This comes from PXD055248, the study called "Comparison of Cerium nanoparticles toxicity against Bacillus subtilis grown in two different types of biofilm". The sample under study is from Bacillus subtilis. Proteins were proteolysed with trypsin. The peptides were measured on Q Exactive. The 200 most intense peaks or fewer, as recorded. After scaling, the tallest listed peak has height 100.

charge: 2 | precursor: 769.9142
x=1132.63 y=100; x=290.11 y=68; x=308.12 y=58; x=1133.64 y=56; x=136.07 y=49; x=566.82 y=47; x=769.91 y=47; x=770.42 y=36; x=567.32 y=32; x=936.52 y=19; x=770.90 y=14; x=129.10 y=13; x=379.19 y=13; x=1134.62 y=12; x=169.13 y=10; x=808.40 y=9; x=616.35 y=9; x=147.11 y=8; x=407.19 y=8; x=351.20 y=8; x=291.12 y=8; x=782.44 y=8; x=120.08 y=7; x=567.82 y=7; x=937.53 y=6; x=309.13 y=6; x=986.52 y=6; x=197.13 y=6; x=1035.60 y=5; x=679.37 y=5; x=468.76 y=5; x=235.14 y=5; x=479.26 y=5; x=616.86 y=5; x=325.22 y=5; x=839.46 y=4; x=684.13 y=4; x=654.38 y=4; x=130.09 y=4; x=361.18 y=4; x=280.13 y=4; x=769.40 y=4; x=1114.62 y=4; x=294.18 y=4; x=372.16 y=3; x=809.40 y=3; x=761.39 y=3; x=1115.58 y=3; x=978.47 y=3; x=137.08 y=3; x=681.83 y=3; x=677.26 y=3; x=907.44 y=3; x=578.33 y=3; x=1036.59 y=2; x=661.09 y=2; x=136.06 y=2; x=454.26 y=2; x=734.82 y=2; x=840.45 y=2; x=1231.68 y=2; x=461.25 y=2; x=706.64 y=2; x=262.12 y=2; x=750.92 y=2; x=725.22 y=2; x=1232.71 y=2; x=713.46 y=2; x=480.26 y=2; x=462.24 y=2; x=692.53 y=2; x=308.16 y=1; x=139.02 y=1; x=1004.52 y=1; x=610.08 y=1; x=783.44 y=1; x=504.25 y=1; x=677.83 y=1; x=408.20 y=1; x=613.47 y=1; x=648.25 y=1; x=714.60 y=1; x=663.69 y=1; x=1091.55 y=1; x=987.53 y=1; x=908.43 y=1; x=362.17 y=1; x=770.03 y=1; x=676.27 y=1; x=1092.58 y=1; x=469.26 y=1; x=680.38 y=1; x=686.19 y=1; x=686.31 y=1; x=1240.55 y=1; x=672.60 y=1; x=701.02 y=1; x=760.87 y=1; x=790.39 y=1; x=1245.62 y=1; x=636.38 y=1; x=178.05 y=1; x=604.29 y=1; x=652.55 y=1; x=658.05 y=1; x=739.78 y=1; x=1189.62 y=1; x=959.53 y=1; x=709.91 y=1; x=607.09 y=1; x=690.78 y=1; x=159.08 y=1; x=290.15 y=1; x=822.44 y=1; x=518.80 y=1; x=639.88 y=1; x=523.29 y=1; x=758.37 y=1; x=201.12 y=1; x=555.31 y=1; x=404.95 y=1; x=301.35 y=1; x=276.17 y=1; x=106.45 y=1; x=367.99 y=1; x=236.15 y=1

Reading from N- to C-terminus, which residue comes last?
It is lysine (K).

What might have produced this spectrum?
GSYVPVKETVQGFK
Confidence: 99%
Competing matches: nothing close

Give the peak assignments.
{"120.08": "F immonium", "129.10": "y1-H2O", "130.09": "y1-NH3", "136.07": "Y immonium", "137.08": "Y immonium isotope", "147.11": "y1", "169.13": "internal-VP-CO", "197.13": "internal-VP", "201.12": "internal-TV", "280.13": "a3", "290.11": "b3-H2O", "291.12": "b3-H2O isotope", "294.18": "y2", "308.12": "b3", "309.13": "b3 isotope", "325.22": "internal-PVK", "351.20": "y3", "379.19": "a4", "407.19": "b4", "408.20": "b4 isotope", "454.26": "internal-PVKE", "461.25": "y4-H2O", "462.24": "y4-NH3", "468.76": "y8++", "469.26": "y8++ isotope", "479.26": "y4", "480.26": "y4 isotope", "504.25": "b5", "555.31": "internal-PVKET", "566.82": "y10++", "567.32": "y10++ isotope", "567.82": "y10++ 2nd isotope", "578.33": "y5", "616.35": "y11++", "654.38": "internal-PVKETV", "679.37": "y6", "761.39": "precursor-NH3++", "769.91": "precursor++", "790.39": "y7-H2O", "808.40": "y7", "809.40": "y7 isotope", "936.52": "y8", "937.53": "y8 isotope", "1035.60": "y9", "1114.62": "y10-H2O", "1132.63": "y10", "1133.64": "y10 isotope", "1231.68": "y11", "1245.62": "b12"}

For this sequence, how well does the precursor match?
A theoretical m/z of 769.9143 puts the error at -0.1 ppm.

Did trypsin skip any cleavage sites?
Yes, 1: after K7.